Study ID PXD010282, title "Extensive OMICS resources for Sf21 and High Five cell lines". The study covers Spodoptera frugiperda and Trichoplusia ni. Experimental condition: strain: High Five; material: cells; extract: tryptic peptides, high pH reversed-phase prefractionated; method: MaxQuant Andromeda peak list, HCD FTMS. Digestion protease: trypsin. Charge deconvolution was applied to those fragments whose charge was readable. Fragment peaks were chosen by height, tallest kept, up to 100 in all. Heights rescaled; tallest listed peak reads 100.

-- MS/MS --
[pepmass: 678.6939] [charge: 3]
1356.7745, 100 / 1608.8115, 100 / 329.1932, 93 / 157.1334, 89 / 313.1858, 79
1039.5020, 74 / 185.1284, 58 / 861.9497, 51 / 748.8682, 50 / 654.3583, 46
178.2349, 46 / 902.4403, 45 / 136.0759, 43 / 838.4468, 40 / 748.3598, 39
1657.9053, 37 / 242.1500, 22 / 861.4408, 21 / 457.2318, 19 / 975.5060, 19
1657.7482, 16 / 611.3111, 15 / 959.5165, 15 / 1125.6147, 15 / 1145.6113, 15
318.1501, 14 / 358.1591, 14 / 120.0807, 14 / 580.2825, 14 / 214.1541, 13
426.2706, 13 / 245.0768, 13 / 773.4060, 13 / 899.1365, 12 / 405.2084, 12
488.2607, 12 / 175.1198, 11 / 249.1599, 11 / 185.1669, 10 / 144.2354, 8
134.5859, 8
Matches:
- ALQLLDEVLHTM[+15.9949]PIDGPR (prob. 99%)
Mods: oxidation on M12
Elemental formula: C89H148N24O28S
Precursor mass error: -0.8 ppm
Share of listed intensity explained: 64%
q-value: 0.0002
Stretches of unproven order: A1-L2, D6-L9, T11-M12, P13-D15, G16-P17
Ion assignments: {"175.1198": "y1+ +R", "329.1932": "y3+ +GP", "654.3583": "y6+ +PID", "902.4403": "y8+ +TM[+15.9949]", "1039.5020": "y9+ +H", "748.3598": "y13++", "1608.8115": "y14+ +L", "861.4408": "y15++ +L", "185.1284": "b2+ +AL", "313.1858": "b3+ +Q", "426.2706": "b4+ +L", "838.4468": "y8-CH4SO+", "975.5060": "y9-CH4SO+", "157.1334": "a2+", "214.1541": "internal LQ-CO", "242.1500": "internal LQ", "245.0768": "internal DE", "358.1591": "internal LDE", "457.2318": "internal LDEV", "748.8682": "y13++ M+1"}